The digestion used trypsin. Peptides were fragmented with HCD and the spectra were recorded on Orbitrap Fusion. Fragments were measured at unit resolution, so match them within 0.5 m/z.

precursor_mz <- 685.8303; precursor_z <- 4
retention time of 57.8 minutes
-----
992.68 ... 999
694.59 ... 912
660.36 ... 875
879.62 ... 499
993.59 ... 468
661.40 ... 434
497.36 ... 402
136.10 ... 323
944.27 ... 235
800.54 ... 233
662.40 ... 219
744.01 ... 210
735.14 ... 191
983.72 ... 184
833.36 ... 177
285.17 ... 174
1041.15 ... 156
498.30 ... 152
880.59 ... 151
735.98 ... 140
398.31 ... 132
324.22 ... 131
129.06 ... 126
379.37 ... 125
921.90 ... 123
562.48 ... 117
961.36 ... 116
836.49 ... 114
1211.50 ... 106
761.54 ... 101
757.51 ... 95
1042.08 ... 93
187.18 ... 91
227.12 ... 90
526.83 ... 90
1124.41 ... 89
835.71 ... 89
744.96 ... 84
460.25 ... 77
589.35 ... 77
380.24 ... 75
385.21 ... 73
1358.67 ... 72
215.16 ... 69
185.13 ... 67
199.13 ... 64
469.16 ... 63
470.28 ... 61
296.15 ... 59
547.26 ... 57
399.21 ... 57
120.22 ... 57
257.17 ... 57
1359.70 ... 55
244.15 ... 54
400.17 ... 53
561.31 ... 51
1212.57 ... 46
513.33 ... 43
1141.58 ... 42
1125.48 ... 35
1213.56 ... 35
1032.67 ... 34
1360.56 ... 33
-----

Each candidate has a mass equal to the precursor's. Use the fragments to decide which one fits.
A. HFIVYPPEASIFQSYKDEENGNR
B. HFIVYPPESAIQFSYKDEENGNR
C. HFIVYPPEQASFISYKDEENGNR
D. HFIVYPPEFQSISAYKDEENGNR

Candidate B. Per candidate, the matched b and y ions number 24 for A, 26 for B, 22 for C and 21 for D.

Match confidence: almost certain
Assignments: {"992.68": "y17++", "694.59": "y18+++", "660.36": "b5", "879.62": "y15++", "661.40": "b5 isotope", "497.36": "b4", "136.10": "immonium Y", "944.27": "y16++", "800.54": "y13++", "744.01": "y12++", "983.72": "y17-H2O++ or b8", "833.36": "y7", "285.17": "b2", "1041.15": "y18++", "498.30": "b4 isotope", "398.31": "b3", "379.37": "b6++", "961.36": "y8", "1211.50": "y10", "757.51": "b6", "1124.41": "y9", "460.25": "y4", "589.35": "y5", "1358.67": "y11", "120.22": "immonium F", "257.17": "a2", "1359.70": "y11 isotope", "1212.57": "y10 isotope", "1141.58": "b10", "1125.48": "y9 isotope"}